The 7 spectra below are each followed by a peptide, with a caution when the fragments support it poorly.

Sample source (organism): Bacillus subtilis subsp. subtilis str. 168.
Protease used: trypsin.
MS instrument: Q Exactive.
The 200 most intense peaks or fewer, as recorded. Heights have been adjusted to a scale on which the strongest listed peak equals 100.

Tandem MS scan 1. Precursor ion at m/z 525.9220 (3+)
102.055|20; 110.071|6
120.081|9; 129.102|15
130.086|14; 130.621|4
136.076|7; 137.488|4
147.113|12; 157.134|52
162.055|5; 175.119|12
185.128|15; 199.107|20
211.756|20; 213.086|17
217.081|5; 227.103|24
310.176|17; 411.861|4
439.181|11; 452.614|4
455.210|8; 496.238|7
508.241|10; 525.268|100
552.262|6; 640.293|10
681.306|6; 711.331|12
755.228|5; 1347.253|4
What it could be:
- ALPEPDIEAGSGEYK: highly likely, 90%
Share of listed intensity explained: 59%
What each peak is: 102.06: Imm-E, 129.10: y1-H2O, 130.09: y1-NH3, 136.08: Imm-Y, 147.11: y1, 157.13: a2, 185.13: b2, 199.11: internal PE-CO, 213.09: internal PD, 227.10: internal PE, 310.18: y2, 439.18: internal PEPD, 455.21: internal EPDI, 496.24: y4, 552.26: internal PEPDI, 640.29: y6, 681.31: internal PEPDIE, 711.33: y7

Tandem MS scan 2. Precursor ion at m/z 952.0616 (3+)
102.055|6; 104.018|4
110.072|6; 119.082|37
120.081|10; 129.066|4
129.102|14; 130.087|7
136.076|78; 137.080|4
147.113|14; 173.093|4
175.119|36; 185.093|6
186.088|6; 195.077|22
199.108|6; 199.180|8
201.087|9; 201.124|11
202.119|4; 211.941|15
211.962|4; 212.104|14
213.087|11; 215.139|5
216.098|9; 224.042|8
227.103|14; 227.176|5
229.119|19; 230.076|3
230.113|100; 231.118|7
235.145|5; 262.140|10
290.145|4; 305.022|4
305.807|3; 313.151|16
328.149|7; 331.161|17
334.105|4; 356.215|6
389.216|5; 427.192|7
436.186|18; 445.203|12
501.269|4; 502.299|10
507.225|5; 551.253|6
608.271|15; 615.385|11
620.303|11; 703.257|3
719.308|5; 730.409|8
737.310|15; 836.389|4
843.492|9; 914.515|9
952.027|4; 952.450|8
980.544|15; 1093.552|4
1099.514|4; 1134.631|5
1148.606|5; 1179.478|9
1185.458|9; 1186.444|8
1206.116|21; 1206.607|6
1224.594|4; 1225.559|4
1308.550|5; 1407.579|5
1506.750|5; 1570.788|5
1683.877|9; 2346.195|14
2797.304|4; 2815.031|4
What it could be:
- AEIEM[+15.9949]MDAYDYVVENDNVETAC[+71.0371]DK: about even, 45%
- AEIEMM[+15.9949]DAYDYVVENDNVETAC[+71.0371]DK: about even, 45%
Localization is not certain.
Protein's organism: Bacillus subtilis
What each peak is for the leading candidate: 102.06: Imm-E, 129.10: y1-H2O, 130.09: y1-NH3, 136.08: Imm-Y, 137.08: Imm-Y iso1, 147.11: y1, 173.09: a2, 201.09: b2, 262.14: y2, 436.19: y3, 507.23: y4, 608.27: y5, 719.31: y6-H2O, 737.31: y6, 836.39: y7, 1179.48: y10, 1185.46: b10, 1308.55: y11, 1407.58: y12

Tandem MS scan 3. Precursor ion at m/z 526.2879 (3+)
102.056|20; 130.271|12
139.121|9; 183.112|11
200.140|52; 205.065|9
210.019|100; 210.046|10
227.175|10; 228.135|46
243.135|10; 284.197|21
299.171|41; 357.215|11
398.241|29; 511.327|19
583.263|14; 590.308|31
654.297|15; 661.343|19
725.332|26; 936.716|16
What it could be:
- NLAVIIEVAAM[Oxidation]NFR: almost certain, 99%
Share of listed intensity explained: 66%; Protein's organism: Bacillus subtilis
What each peak is: 102.06: Imm-E, 200.14: a2, 227.18: internal II, 228.14: b2, 243.14: internal IE, 284.20: internal LAV, 299.17: b3, 398.24: b4, 511.33: b5, 583.26: y4, 590.31: y10^2+, 654.30: y5, 661.34: y6-CH4SO, 725.33: y6

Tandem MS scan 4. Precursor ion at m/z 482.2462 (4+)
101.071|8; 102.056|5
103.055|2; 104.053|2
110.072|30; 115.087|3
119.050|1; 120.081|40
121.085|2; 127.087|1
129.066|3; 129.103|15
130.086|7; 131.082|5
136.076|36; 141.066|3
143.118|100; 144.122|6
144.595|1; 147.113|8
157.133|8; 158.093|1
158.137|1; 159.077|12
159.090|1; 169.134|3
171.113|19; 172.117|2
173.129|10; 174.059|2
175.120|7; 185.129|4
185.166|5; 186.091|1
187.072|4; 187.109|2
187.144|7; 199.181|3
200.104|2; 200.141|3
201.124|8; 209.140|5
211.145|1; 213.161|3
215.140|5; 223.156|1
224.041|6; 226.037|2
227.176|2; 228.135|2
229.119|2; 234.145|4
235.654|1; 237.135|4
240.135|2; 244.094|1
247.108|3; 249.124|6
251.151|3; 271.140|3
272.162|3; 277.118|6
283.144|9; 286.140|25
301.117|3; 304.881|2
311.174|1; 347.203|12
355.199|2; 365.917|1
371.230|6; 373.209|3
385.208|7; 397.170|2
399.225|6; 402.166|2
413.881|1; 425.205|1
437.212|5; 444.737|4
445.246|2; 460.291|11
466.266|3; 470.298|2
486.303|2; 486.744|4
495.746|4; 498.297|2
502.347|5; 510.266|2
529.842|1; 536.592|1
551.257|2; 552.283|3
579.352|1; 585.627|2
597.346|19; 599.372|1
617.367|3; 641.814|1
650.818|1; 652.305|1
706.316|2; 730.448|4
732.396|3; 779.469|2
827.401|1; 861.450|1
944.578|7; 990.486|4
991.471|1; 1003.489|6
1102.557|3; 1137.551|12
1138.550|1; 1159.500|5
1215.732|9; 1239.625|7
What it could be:
- IGDLVQYFEEDDARKK: almost certain, 99%
Share of listed intensity explained: 56%; Protein's organism: Bacillus subtilis
What each peak is: 101.07: Imm-Q, 102.06: Imm-E, 120.08: Imm-F, 121.09: Imm-F iso1, 129.10: y1-H2O, 130.09: y1-NH3, 136.08: Imm-Y, 143.12: a2, 144.12: a2 iso1, 147.11: y1, 159.08: internal DA-CO, 171.11: b2, 172.12: b2 iso1, 185.17: internal LV-CO, 187.07: internal DA, 200.14: internal VQ-CO, 201.12: internal DL-CO, 213.16: internal LV, 228.14: internal VQ, 229.12: internal DL, 249.12: internal FE-CO, 277.12: internal FE, 286.14: b3, 371.23: a4, 385.21: internal GDLV, 399.23: b4, 470.30: a5, 486.74: y8-H2O^2+, 495.75: y8^2+, 498.30: b5, 502.35: y4, 641.81: y10-H2O^2+, 650.82: y10^2+, 732.40: y6, 861.45: y7, 990.49: y8, 1137.55: y9, 1138.55: y9 iso1

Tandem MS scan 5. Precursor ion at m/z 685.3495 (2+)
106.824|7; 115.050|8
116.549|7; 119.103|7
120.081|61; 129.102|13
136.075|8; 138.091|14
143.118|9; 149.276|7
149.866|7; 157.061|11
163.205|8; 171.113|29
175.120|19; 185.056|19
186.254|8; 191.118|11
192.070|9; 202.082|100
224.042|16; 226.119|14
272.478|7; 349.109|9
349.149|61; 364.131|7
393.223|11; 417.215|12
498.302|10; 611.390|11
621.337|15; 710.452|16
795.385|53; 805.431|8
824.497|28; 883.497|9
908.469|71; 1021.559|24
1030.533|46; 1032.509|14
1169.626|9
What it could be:
- SNFLLC[+71.0371]VEFAR: highly likely, 90%
Protein's organism: Bacillus subtilis
What each peak is: 120.08: Imm-F, 175.12: y1, 185.06: b2-NH3, 202.08: b2, 349.15: b3, 393.22: y3, 621.34: y5, 795.39: y6, 908.47: y7, 1021.56: y8

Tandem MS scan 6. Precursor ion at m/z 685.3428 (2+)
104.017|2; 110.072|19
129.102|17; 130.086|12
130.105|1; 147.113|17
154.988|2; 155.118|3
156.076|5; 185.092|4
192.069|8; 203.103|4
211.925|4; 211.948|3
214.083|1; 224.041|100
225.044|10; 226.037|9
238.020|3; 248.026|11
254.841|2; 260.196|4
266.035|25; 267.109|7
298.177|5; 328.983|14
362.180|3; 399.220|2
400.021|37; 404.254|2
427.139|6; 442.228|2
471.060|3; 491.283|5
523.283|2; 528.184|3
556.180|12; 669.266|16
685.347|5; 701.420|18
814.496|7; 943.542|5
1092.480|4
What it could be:
- C[+71.0371]DHELPISGSIK: highly likely, 90%
Protein's organism: Bacillus subtilis
What each peak is: 110.07: Imm-H, 129.10: y1-H2O, 130.09: y1-NH3, 130.11: y1-H2O iso1, 147.11: y1, 260.20: y2, 298.18: internal PIS, 404.25: y4, 427.14: b3, 442.23: internal PISGS, 491.28: y5, 528.18: a4, 556.18: b4, 669.27: b5, 685.35: precursor^2+, 701.42: y7, 814.50: y8, 943.54: y9, 1092.48: b10-H2O

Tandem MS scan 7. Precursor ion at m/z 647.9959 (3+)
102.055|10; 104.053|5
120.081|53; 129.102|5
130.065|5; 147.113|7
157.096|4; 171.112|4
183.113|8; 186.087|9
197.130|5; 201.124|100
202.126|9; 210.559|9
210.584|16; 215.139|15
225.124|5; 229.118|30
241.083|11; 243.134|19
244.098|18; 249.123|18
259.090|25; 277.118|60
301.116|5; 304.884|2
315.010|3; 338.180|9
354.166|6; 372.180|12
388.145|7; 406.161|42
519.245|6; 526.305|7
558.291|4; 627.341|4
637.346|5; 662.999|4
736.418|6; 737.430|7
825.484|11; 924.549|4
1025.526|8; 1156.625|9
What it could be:
- DLANEGWTMVVVTHEIK: highly likely, 90%
Share of listed intensity explained: 35%; Protein's organism: Bacillus subtilis
What each peak is: 102.06: Imm-E, 104.05: Imm-M, 129.10: y1-H2O, 147.11: y1, 201.12: a2, 202.13: a2 iso1, 229.12: b2, 301.12: internal NEG, 338.18: internal VTH, 526.31: y4, 627.34: y5, 825.48: y7, 924.55: y8, 1156.63: y10